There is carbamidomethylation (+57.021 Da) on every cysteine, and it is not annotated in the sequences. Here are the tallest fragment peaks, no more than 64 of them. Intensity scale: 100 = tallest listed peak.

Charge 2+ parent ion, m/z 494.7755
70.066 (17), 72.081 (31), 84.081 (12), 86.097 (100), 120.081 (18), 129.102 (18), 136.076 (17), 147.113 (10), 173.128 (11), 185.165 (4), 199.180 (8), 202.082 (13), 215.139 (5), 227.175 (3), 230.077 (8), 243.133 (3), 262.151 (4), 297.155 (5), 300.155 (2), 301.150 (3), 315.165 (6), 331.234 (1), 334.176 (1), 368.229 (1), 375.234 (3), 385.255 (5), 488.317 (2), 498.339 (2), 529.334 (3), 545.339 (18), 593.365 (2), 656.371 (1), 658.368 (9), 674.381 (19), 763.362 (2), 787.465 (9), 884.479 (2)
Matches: {"NSLEGLISR": "almost certain"}
Molecular formula: C41H73N13O15; Calculated monoisotopic mass: 987.5349 Da; Mass error: +1.6 ppm; Backbone bonds with an ion: 6 of 8; Measured neutral mass: 987.536 Da; Termini: one end was not made by the enzyme; Order not fixed by the main ion series: N1-S2, S8-R9
Matched peaks: 86.097 is imm. L/I; 199.180 is int LI-CO; 202.082 is b(2); 215.139 is int LE-CO; 227.175 is int LI; 243.133 is int LE; 262.151 is y(2); 297.155 is b(3)-H2O; 300.155 is int LEG; 315.165 is b(3); 375.234 is y(3); 488.317 is y(4); 545.339 is y(5); 656.371 is y(6)-H2O; 674.381 is y(6); 787.465 is y(7)

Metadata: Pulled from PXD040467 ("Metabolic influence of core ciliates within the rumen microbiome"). The sample derives from Bos taurus. The sample: material: rumen fluid; extract: SDS lysate, in-gel tryptic digest. Digestion was done with trypsin. The data come from Q Exactive HF.